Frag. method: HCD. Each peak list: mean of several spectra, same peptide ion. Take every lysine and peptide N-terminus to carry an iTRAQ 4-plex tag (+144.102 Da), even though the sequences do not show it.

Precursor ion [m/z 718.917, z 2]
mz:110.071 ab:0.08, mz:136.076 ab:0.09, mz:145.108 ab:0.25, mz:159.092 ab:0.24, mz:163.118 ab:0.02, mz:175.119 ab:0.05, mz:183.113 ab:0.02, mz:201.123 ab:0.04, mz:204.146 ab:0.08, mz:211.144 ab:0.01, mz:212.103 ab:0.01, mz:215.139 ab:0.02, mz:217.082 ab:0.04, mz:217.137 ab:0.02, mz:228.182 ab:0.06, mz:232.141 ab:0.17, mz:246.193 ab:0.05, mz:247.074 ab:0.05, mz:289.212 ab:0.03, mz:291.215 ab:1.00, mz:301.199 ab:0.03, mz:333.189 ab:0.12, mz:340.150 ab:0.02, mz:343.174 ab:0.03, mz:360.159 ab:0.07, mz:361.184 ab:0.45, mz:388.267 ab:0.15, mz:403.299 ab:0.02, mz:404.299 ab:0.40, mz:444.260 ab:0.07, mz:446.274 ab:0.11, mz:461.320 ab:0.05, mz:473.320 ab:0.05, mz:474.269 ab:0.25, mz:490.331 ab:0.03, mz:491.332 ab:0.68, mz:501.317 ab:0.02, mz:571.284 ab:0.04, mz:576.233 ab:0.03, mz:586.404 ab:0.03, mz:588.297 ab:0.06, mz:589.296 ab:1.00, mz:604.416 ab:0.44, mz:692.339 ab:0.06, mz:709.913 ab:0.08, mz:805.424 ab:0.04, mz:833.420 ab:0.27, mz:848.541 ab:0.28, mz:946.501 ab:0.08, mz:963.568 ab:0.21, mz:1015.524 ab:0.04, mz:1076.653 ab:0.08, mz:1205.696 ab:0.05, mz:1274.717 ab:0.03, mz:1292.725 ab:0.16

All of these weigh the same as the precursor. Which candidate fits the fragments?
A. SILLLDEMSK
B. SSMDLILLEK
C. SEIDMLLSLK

SEIDMLLSLK, option C.

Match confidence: 0.99
Annotation:
* 145.11 = whole tag
* 183.11 = int. LS-H2O
* 201.12 = int. LS
* 204.15 = a1
* 232.14 = b1
* 247.07 = int. DM
* 291.22 = y1
* 333.19 = a2
* 343.17 = b2-H2O
* 360.16 = int. IDM
* 361.18 = b2
* 404.30 = y2
* 446.27 = a3
* 473.32 = y3-H2O
* 474.27 = b3
* 491.33 = y3
* 571.28 = b4-H2O
* 586.40 = y4-H2O
* 589.30 = b4
* 604.42 = y4
* 709.91 = precursor-H2O²⁺
* 805.42 = a6
* 833.42 = b6
* 848.54 = y6
* 946.50 = b7
* 963.57 = y7
* 1015.52 = b8-H2O
* 1076.65 = y8
* 1205.70 = y9